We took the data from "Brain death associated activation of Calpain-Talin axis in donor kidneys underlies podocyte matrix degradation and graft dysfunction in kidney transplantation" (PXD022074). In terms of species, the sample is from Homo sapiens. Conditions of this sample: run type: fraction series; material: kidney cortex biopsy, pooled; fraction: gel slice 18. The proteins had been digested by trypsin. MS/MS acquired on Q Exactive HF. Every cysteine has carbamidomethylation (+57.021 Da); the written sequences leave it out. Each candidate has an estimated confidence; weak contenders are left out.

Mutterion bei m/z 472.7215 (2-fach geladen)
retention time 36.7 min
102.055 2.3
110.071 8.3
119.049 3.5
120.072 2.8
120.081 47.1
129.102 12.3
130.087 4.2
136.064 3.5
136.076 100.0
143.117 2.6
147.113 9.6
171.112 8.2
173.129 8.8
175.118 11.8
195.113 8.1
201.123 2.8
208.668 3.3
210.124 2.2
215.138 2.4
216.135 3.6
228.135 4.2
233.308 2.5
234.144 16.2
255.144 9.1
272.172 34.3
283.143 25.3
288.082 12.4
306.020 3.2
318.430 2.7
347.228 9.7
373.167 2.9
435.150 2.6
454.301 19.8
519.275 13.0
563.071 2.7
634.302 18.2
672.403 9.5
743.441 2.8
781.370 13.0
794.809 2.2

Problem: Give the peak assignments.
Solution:
147.113,y1
234.144,y2
347.228,y3
519.275,y5
634.302,y6
781.370,y7
129.102,y1-H2O
130.087,y1-NH3
216.135,y2-H2O
283.143,a2
173.129,internal LS-CO
201.123,internal LS
288.082,internal DGD
373.167,internal GDLS
435.150,internal FDGD
120.081,F immonium
136.076,Y immonium

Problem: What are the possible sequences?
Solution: YFDGDLSK
Est. probability: 0.99